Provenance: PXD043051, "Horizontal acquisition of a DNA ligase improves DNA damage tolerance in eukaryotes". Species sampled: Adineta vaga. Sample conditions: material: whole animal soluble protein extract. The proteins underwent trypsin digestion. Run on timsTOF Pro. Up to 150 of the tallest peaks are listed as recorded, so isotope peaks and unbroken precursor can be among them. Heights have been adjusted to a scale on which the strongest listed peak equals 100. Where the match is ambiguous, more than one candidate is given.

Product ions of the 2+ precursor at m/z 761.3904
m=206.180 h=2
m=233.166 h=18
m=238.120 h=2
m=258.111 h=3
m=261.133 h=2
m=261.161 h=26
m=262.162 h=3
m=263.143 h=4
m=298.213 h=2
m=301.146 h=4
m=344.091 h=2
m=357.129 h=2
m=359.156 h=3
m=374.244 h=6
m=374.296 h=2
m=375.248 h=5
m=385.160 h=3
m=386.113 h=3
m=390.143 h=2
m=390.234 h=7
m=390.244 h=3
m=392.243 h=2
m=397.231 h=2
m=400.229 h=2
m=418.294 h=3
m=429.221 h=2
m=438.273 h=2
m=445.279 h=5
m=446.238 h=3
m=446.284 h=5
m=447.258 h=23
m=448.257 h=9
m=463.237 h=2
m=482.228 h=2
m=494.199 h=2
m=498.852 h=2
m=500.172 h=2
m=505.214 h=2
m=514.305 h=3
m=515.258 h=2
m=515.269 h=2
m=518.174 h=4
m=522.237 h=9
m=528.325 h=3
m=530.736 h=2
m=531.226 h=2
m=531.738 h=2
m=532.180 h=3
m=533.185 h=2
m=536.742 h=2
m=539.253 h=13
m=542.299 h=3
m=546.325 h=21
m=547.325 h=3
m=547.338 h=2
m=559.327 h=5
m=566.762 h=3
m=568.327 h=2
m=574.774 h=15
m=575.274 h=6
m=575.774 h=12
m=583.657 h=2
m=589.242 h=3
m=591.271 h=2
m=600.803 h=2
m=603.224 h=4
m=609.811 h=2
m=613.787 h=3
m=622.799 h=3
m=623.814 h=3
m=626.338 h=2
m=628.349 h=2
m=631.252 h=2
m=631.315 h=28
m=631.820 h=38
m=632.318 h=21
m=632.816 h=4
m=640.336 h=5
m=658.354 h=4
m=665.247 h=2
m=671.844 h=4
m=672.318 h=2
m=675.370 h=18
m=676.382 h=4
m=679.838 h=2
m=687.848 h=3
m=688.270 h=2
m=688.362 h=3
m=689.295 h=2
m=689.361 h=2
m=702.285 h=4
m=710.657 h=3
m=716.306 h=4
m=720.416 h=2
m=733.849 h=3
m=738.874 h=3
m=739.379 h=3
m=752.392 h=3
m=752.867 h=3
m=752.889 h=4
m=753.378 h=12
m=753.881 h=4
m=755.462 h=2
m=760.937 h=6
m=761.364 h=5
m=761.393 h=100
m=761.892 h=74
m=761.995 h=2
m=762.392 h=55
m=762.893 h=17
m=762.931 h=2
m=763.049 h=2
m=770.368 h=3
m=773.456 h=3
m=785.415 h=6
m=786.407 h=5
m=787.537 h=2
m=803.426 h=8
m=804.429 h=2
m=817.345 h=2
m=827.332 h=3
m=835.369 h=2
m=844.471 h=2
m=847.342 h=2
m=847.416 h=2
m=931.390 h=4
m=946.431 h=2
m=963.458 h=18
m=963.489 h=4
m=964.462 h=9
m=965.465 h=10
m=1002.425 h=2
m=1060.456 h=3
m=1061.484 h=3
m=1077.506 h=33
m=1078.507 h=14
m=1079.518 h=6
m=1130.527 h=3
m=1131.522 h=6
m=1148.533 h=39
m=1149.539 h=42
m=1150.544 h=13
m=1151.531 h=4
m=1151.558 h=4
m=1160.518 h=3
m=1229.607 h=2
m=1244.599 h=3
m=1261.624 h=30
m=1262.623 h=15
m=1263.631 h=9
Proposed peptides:
#1 FIVANC[Propionamide]QEVGKDK (prob. 0.70)
Measured neutral mass: 1520.766 Da
Annotation: 761.393 parent 2+, 761.892 parent 2+ M+1, 762.392 parent 2+ M+2, 631.820 y(11) 2+ M+1, 1261.624 y(11), 631.315 y(11) 2+, 261.161 b(2), 447.258 y(4), 546.325 y(5), 632.318 y(11) 2+ M+2, 675.370 y(6), 233.166 a(2), 762.893 parent 2+ M+3, 1262.623 y(11) M+1, 1263.631 y(11) M+2, 448.257 y(4) M+1, 803.426 y(7), 390.234 y(3), 785.415 y(7)-H2O, 786.407 y(7)-NH3, 752.889 parent-H2O 2+ M+1, 632.816 y(11) 2+ M+3, 262.162 b(2) M+1, 622.799 y(11)-NH3 2+, 1244.599 y(11)-NH3, 547.325 y(5) M+1, 752.392 parent-H2O 2+, 804.429 y(7) M+1, 847.416 b(7), 531.226 internal-C[Propionamide]QEV